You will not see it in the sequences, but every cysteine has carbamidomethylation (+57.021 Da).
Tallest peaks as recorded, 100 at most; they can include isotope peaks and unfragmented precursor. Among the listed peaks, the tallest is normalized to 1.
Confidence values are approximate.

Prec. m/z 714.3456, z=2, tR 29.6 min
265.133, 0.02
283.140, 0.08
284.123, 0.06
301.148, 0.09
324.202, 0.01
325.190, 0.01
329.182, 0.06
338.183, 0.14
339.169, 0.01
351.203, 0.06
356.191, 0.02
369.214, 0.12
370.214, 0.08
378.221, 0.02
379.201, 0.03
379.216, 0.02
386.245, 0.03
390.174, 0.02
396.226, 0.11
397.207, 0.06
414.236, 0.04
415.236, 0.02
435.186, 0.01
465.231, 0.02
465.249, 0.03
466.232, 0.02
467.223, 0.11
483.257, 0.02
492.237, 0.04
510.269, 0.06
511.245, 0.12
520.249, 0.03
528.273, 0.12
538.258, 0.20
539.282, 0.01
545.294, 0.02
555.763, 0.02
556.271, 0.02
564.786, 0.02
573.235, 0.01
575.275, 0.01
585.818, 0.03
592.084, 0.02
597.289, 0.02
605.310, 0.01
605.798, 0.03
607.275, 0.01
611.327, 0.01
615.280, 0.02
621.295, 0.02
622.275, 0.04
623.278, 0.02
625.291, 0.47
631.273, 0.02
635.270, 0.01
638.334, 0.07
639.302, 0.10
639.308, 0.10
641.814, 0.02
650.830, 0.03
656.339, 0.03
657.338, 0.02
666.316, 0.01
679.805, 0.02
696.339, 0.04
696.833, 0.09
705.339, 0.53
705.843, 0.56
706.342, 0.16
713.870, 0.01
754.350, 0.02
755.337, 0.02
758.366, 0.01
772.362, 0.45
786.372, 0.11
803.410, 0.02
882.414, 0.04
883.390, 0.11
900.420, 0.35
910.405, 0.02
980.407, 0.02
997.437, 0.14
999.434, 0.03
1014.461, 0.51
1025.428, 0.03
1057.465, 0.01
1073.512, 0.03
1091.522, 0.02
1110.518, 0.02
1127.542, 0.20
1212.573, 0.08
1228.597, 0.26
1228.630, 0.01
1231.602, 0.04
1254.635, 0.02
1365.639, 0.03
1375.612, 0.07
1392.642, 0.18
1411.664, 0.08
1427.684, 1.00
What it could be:
1. QATLNQFSAEYR | 99%
Theoretical neutral mass: 1426.6841 Da
Error: -5.2 ppm
Intensity explained: 78%
Backbone bonds with an ion: 9 of 11
Neutral mass: 1426.677 Da
Cleavage: one end was not made by the enzyme
Fragment annotation:
  338.183 y2
  467.223 y3
  538.258 y4
  625.291 y5
  772.362 y6
  900.420 y7
  1014.461 y8
  1127.542 y9
  1228.597 y10
  301.148 b3
  414.236 b4
  528.273 b5
  656.339 b6
  803.410 b7
  520.249 y4-H2O
  607.275 y5-H2O
  754.350 y6-H2O
  755.337 y6-NH3
  882.414 y7-H2O
  883.390 y7-NH3
  997.437 y8-NH3
  1110.518 y9-NH3
  555.763 y9-NH3++
  605.798 y10-H2O++
  641.814 y11-NH3++
  283.140 b3-H2O
  284.123 b3-NH3
  396.226 b4-H2O
  397.207 b4-NH3
  510.269 b5-H2O
  511.245 b5-NH3
  638.334 b6-H2O
  639.308 b6-NH3
  786.372 b7-NH3
  705.339 prec-H2O++
  705.843 prec-NH3++
  1427.684 prec
  329.182 internal TLN
  356.191 internal LNQ
  390.174 internal NQF
  435.186 internal FSAE
  415.236 b4 isotope
  657.338 b6 isotope
  706.342 prec-NH3++ isotope

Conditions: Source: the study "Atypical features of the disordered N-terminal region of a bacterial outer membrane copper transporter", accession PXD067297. organism=Caulobacter vibrioides NA1000. Conditions of this sample: strain: NA1000; medium: PYE. The peptides come from proteins digested with trypsin. Data acquired on timsTOF Pro.